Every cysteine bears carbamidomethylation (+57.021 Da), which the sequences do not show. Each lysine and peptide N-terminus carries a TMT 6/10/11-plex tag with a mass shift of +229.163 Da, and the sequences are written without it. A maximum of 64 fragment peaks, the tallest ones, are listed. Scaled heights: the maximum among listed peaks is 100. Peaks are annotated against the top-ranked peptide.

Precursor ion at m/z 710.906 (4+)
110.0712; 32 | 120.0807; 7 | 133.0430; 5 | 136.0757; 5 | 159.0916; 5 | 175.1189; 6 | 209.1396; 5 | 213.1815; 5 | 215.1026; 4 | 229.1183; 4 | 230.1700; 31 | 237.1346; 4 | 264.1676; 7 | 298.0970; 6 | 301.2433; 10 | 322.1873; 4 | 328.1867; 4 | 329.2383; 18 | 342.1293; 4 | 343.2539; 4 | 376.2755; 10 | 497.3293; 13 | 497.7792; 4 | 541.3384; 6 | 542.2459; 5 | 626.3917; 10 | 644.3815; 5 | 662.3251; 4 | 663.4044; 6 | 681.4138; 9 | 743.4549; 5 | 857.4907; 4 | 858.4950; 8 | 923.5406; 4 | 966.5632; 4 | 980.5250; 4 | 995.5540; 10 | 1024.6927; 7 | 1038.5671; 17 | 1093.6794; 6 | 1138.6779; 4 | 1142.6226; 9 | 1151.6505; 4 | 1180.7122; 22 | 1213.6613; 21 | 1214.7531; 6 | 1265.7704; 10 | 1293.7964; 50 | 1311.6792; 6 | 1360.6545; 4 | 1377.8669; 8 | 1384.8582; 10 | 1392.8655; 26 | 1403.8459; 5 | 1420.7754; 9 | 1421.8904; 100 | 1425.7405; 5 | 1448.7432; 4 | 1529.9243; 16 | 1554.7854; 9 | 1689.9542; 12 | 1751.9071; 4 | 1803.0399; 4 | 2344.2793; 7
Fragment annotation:
376.2755: y1
1093.6794: y5
1180.7122: y6
1293.7964: y7
1392.8655: y8
1529.9243: y9
1689.9542: y10
1803.0399: y11
2344.2793: y16
329.2383: b1
497.3293: b3
681.4138: b5
923.5406: b7
1038.5671: b8
1151.6505: b9
1311.6792: b10
1448.7432: b11
663.4044: b5-H2O
301.2433: a1
209.1396: internal-HV-CO
229.1183: internal-DI
237.1346: internal-HV
298.0970: internal-CH
542.2459: internal-PSIED
110.0712: Imm-H
133.0430: Imm-C(cam)
230.1700: intact tag
Ranking: {"VPAPSIEDICHVLSTVCKK": "99%"}
Formula: C117[13C]12H217N28[15N]3O35S2; Matched intensity: 50%; Bond coverage: 12 of 18; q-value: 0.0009; Source protein: Replication factor C subunit 3 (RFC3, P40938); Residues: 184-202; Measured neutral mass: 2839.595 Da; Order not fixed by the main ion series: P2-A3, P4-S5, I6-E7, T15-K18

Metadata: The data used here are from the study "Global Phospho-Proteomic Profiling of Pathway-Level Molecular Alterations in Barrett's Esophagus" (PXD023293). The sample under study is from Homo sapiens. Digestion: trypsin. Acquisition instrument: Q Exactive HF-X. Charge deconvolution was applied to those fragments whose charge was readable.